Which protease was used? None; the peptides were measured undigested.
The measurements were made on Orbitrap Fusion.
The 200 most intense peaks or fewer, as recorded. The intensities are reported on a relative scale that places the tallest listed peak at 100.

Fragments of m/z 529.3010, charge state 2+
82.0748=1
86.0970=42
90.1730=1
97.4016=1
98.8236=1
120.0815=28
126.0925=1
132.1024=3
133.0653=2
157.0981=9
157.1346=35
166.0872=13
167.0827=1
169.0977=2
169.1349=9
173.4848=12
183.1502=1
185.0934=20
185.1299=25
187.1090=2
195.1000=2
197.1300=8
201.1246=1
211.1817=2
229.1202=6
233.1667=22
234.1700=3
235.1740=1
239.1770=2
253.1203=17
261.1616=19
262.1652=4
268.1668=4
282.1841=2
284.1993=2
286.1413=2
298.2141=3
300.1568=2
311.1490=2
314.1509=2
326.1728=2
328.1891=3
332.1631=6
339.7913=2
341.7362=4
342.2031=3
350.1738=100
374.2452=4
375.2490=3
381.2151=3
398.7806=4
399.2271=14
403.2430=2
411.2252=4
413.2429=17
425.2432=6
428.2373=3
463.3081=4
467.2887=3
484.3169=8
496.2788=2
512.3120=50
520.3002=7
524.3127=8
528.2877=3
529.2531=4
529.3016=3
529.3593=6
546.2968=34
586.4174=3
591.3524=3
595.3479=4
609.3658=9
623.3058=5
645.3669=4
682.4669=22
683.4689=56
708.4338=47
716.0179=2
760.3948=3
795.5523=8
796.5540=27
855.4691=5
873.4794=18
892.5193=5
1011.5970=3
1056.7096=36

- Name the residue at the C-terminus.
  F, that is, phenylalanine.

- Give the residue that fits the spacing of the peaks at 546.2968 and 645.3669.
  Taking the difference yields 99.0701, in agreement with valine (V), residue mass 99.0684.

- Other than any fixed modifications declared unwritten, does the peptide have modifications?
  Nope.

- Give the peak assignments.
  166.0872 y1, 253.1203 y2, 350.1738 y3, 546.2968 y5, 645.3669 y6, 760.3948 y7, 873.4794 y8, 185.1299 b2, 298.2141 b3, 413.2429 b4, 512.3120 b5, 609.3658 b6, 708.4338 b7, 892.5193 b9, 332.1631 y3-H2O, 855.4691 y8-H2O, 591.3524 b6-H2O, 157.1346 a2, 484.3169 a5, 520.3002 precursor-H2O^2, 529.3016 precursor^2, 157.0981 int(PS-CO), 167.0827 int(PS-H2O), 169.1349 int(VP-CO), 185.0934 int(PS), 197.1300 int(VP), 201.1246 int(ID-CO), 229.1202 int(ID), 328.1891 int(IDV), 342.2031 int(IID), 381.2151 int(PVPS), 411.2252 int(DVPV), 425.2432 int(IDVP), 86.0970 immonium L/I, 120.0815 immonium F

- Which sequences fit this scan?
  AIIDVPVPSF, probability 0.99

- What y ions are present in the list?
  y1, y2, y3, y5, y6, y7 and y8.

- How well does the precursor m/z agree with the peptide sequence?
  m/z (calc) = 529.3001; error = +1.8 ppm.